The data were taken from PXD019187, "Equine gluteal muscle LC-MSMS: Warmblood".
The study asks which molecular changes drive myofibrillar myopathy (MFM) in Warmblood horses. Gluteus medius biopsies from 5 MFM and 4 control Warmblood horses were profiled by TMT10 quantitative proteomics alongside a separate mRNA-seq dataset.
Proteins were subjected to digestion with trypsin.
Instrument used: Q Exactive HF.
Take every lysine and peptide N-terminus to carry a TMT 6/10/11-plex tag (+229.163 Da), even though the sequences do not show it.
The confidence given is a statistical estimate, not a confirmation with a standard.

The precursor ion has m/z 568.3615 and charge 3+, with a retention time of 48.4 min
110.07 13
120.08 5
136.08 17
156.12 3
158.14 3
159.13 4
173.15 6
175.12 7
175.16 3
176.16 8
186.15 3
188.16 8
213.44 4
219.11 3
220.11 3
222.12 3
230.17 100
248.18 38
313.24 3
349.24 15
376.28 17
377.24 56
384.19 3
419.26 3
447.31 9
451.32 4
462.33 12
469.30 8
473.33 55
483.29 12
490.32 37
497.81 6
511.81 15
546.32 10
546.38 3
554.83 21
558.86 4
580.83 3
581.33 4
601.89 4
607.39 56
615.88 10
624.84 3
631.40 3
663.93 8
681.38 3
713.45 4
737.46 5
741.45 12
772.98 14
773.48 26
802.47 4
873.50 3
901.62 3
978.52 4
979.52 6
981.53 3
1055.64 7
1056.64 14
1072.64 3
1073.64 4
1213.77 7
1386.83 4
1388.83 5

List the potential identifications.
FIPSQAKPK
Probability correct: 0.99

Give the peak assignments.
120.08 Imm-F
230.17 whole tag
349.24 a1
376.28 y1
377.24 b1
384.19 internal PSQA
451.32 y4++
462.33 a2
473.33 y2
490.32 b2
558.86 y6++
607.39 y7++
615.88 b7++
663.93 y8++
741.45 internal PSQAK
802.47 b5
873.50 b6
901.62 y4
1213.77 y7

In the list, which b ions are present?
b1, b2, b5, b6 and b7.

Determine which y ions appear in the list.
y1, y2, y4, y6, y7 and y8.

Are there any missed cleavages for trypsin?
Zero missed sites.

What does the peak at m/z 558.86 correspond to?
m/z 558.86 corresponds to y6++, i.e. the last 6 residues (SQAKPK), charge 2+.